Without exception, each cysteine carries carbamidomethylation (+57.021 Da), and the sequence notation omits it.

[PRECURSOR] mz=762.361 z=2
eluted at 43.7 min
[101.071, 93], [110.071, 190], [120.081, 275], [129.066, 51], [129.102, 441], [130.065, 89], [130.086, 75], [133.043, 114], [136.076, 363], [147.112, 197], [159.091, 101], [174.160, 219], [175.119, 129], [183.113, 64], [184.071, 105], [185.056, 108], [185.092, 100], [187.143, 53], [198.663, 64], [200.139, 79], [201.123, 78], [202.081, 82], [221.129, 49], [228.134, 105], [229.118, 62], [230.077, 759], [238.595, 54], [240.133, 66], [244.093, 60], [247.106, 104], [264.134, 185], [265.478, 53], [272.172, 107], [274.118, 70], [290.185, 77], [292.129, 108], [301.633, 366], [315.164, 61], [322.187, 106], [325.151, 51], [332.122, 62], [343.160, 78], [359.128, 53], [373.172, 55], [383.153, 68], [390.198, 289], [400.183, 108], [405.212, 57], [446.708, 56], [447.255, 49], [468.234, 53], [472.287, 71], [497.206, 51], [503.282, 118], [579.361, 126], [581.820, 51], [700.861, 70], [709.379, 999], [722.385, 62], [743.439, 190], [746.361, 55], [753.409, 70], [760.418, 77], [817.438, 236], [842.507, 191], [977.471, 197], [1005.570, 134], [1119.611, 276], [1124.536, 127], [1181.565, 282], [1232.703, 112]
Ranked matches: {"DNIGFCGGSIINEK": "confident, 99%"}
Modified residues: only the fixed ones | Molecular formula: C64H102N18O23S | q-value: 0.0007 | Order taken from the database: D1-N2, G8-I10, N12-E13
Fragment annotation:
m/z 120.081: Imm-F
m/z 129.102: y1-H2O
m/z 130.086: y1-NH3
m/z 133.043: Imm-C(cam)
m/z 147.112: y1
m/z 202.081: a2
m/z 230.077: b2
m/z 315.164: a3
m/z 325.151: b3-H2O
m/z 343.160: b3
m/z 373.172: y3-NH3
m/z 383.153: b4-NH3
m/z 390.198: y3
m/z 400.183: b4
m/z 503.282: y4
m/z 760.418: y7
m/z 817.438: y8
m/z 977.471: y9
m/z 1124.536: y10
m/z 1181.565: y11

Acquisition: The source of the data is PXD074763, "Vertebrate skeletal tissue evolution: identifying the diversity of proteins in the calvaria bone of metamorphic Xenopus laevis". The sample derives from Xenopus laevis. Experimental condition: material: calvaria bone (frontoparietal); time: stage NF60 (metamorphic tadpole). Protease used: trypsin. Fragmentation was carried out by HCD, with Q Exactive HF-X as the instrument.